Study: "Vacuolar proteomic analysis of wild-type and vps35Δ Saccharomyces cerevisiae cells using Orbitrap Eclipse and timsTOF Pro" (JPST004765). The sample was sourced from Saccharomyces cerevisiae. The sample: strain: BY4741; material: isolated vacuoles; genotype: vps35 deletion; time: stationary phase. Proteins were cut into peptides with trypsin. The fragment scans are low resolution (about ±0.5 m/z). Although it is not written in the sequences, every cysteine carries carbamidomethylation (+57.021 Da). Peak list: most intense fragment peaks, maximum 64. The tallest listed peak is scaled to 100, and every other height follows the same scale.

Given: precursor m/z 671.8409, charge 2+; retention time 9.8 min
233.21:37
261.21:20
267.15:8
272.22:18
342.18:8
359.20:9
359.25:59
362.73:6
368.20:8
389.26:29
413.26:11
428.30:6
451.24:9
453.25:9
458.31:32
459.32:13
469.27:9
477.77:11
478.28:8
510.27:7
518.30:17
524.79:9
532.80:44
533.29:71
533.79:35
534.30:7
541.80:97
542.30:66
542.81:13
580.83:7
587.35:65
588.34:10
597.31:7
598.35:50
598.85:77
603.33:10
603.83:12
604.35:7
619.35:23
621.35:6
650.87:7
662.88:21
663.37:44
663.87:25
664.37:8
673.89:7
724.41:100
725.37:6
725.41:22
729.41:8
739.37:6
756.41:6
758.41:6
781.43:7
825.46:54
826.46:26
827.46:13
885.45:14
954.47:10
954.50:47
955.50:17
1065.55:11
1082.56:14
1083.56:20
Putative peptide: FLQETHEVSPR
How sure: near certain
Precursor mass error: -0.3 ppm; Intensity explained: 57%; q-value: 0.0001; Protein match: Sporulation protein RMD8 (RMD8, P43620); Residues: 208-218; Precursor neutral mass: 1341.667 Da
Annotation:
- y2, 272.22
- y3, 359.25
- y4, 458.31
- y5, 587.35
- y6, 724.41
- y6++, 362.73
- y7, 825.46
- y7++, 413.26
- y8, 954.50
- y8++, 477.77
- y9, 1082.56
- y9++, 541.80
- y10++, 598.35
- b2, 261.21
- b3, 389.26
- b4, 518.30
- b5, 619.35
- b6, 756.41
- b7, 885.45
- y3-NH3, 342.18
- y9-NH3, 1065.55
- b6-NH3, 739.37
- a2, 233.21
- precursor-H2O++, 662.88
- y4 iso1, 459.32
- y5 iso1, 588.34
- y6 iso1, 725.37
- y7 iso1, 826.46
- y8 iso1, 955.50